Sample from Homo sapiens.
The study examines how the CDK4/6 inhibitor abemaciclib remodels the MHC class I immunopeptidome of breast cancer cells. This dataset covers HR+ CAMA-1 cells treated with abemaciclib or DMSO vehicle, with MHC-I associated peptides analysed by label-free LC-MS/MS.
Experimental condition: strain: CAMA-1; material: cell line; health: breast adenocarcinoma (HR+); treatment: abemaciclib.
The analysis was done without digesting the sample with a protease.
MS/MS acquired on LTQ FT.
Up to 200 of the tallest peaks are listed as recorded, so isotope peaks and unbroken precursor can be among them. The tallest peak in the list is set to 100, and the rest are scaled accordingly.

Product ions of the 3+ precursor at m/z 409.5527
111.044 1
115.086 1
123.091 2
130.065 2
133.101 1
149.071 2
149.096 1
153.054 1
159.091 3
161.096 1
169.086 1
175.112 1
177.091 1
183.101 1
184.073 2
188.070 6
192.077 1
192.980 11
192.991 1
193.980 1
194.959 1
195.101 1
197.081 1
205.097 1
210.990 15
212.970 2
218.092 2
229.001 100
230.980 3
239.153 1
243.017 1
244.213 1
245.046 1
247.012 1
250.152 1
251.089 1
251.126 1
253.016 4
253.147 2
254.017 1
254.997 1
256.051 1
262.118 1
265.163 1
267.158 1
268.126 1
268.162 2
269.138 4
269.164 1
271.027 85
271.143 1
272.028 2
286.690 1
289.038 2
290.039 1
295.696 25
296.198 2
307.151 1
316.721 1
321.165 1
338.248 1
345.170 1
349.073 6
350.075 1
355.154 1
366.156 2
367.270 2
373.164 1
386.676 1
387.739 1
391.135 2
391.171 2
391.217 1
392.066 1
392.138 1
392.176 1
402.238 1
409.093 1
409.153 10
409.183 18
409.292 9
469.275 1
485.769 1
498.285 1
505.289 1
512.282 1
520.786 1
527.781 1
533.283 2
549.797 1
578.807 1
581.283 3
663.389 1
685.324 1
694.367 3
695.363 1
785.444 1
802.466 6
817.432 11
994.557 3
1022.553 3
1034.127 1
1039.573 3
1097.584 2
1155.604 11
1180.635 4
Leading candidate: ATRGFIRYGW (90%)
Modifications: none | Source protein: Complex I assembly factor TIMMDC1, mitochondrial (TIMMDC1, Q9NPL8) | Residues: 127-136 | Residues the ladder does not order: R3-F5
Fragment matches: y1 (205.097) | y2 (262.118) | y4 (581.283) | y5 (694.367) | y8++ (527.781) | y9 (1155.604) | b5 (533.283) | b7 (802.466) | b9 (1022.553) | b7-NH3 (785.444) | a5 (505.289) | a9 (994.557) | immonium W (159.091)